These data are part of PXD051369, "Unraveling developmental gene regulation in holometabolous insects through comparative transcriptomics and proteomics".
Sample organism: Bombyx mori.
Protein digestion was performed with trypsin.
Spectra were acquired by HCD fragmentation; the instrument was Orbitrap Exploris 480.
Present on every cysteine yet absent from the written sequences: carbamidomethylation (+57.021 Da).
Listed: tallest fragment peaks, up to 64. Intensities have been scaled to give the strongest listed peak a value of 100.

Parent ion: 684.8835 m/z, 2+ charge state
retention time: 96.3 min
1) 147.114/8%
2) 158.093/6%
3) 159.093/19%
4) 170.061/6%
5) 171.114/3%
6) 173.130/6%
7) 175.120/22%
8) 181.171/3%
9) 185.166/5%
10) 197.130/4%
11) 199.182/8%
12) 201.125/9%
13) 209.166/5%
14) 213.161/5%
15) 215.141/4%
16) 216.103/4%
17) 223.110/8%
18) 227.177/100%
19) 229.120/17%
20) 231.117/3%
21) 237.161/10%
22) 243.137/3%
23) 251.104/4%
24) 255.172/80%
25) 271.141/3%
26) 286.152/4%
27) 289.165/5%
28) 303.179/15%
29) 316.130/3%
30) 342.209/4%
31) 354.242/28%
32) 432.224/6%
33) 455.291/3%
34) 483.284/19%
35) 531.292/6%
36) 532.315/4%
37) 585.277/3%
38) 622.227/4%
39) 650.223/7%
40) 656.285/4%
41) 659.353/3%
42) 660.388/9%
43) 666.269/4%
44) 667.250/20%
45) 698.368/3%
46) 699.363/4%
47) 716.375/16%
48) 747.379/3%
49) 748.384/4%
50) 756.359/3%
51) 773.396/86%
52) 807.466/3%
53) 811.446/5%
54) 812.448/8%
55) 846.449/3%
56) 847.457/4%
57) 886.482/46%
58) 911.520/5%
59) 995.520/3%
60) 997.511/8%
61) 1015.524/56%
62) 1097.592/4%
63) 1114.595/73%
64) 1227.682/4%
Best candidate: [Acetyl]-VIVEIGGQVEQR
Conf.: 85%
Alternatives: none found
Modified residues: acetylation on the N-terminus
Molecular formula: C59H101N17O20
Calculated mass: 1367.7409 Da
Explained intensity: 77%
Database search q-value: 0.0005
Peak annotations:
1) 147.114/8% (unknown)
2) 158.093/6% (y(1)-NH3)
3) 159.093/19% (unknown)
4) 170.061/6% (unknown)
5) 171.114/3% (internal IG)
6) 173.130/6% (unknown)
7) 175.120/22% (y(1))
8) 181.171/3% (unknown)
9) 185.166/5% (internal IV-CO)
10) 197.130/4% (unknown)
11) 199.182/8% (unknown)
12) 201.125/9% (internal VE-CO)
13) 209.166/5% (unknown)
14) 213.161/5% (internal IV)
15) 215.141/4% (internal EI-CO)
16) 216.103/4% (unknown)
17) 223.110/8% (unknown)
18) 227.177/100% (a(2))
19) 229.120/17% (internal VE)
20) 231.117/3% (unknown)
21) 237.161/10% (b(2)-H2O)
22) 243.137/3% (internal EI)
23) 251.104/4% (unknown)
24) 255.172/80% (b(2))
25) 271.141/3% (unknown)
26) 286.152/4% (y(2)-NH3)
27) 289.165/5% (unknown)
28) 303.179/15% (y(2))
29) 316.130/3% (unknown)
30) 342.209/4% (unknown)
31) 354.242/28% (b(3))
32) 432.224/6% (y(3))
33) 455.291/3% (a(4))
34) 483.284/19% (b(4))
35) 531.292/6% (y(4))
36) 532.315/4% (unknown)
37) 585.277/3% (unknown)
38) 622.227/4% (unknown)
39) 650.223/7% (unknown)
40) 656.285/4% (unknown)
41) 659.353/3% (y(5))
42) 660.388/9% (unknown)
43) 666.269/4% (unknown)
44) 667.250/20% (unknown)
45) 698.368/3% (y(6)-H2O)
46) 699.363/4% (unknown)
47) 716.375/16% (y(6))
48) 747.379/3% (unknown)
49) 748.384/4% (unknown)
50) 756.359/3% (unknown)
51) 773.396/86% (y(7))
52) 807.466/3% (unknown)
53) 811.446/5% (unknown)
54) 812.448/8% (unknown)
55) 846.449/3% (unknown)
56) 847.457/4% (unknown)
57) 886.482/46% (y(8))
58) 911.520/5% (unknown)
59) 995.520/3% (unknown)
60) 997.511/8% (y(9)-H2O)
61) 1015.524/56% (y(9))
62) 1097.592/4% (unknown)
63) 1114.595/73% (y(10))
64) 1227.682/4% (y(11))